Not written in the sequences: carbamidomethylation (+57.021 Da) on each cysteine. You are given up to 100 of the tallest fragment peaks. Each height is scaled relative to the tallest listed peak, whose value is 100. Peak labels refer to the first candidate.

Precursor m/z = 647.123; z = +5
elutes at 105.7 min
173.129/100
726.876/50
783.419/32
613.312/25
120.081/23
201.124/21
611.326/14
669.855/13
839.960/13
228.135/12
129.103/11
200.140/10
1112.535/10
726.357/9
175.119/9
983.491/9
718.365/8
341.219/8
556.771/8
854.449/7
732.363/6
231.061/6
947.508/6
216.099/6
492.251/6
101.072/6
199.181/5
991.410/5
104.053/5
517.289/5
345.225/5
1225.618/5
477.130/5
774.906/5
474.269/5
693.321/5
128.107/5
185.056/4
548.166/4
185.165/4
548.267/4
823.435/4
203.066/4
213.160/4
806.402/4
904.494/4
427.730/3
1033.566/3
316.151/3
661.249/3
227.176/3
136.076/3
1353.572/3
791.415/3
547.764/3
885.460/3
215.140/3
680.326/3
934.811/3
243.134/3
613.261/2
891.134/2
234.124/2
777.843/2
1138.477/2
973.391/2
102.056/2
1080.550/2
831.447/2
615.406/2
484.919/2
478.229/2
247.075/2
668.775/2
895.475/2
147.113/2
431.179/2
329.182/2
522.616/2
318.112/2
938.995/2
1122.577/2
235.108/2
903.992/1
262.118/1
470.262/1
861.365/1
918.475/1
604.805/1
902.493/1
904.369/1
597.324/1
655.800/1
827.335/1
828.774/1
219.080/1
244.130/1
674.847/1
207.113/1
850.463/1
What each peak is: 101.072 imm Q, 102.056 imm E, 104.053 imm M, 120.081 imm F, 173.129 a2, 175.119 y1, 185.056 internal-DS-H2O, 199.181 internal-LI-CO, 200.140 internal-IN-CO, 201.124 b2, 203.066 internal-DS, 207.113 internal-SF-CO, 215.140 internal-LE-CO, 216.099 internal-SQ, 219.080 internal-DM-CO, 227.176 internal-LI, 228.135 internal-IN, 231.061 internal-DD, 235.108 internal-SF, 243.134 internal-LE, 244.130 internal-KD, 247.075 internal-DM, 316.151 b3, 318.112 internal-MDA, 329.182 internal-SQL, 341.219 internal-LIN, 345.225 y3, 427.730 y7^2, 431.179 b4, 470.262 internal-NLLE, 474.269 y4, 477.130 internal-DDMD, 478.229 internal-KDSF, 484.919 y12^3, 492.251 y8^2, 522.616 y13^3, 547.764 y9-H2O^2, 548.267 y9-H2O^2 isotope, 556.771 y9^2, 604.805 y10-NH3^2, 611.326 y5, 613.312 y10^2, 669.855 y11^2, 718.365 y12-NH3^2, 726.357 y6, 726.876 y12^2, 774.906 y13-NH3^2, 783.419 y13^2, 828.774 y21^3, 831.447 y14-NH3^2, 839.960 y14^2, 854.449 y7, 861.365 b8, 895.475 y15-NH3^2, 903.992 y15^2, 938.995 y16-NH3^2, 947.508 y16^2, 983.491 y8, 1112.535 y9, 1225.618 y10
Sequence: SLDDMDALKDSFSQLINLLEEKDHEAVR (confidence 0.99)
Mods: none
Chemical formula: C138H223N37O50S
Theoretical neutral mass: 3230.5765 Da
Bonds covered: 20 of 27
Precursor neutral mass: 3230.579 Da
Stretches of unproven order: S1-L2, M5-A7, K9-F12, A26-V27

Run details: The sample material stems from Homo sapiens. Conditions of this sample: material: kidney tissue; method: LC-MS/MS, Q Exactive HF. Fragmentation mode: HCD.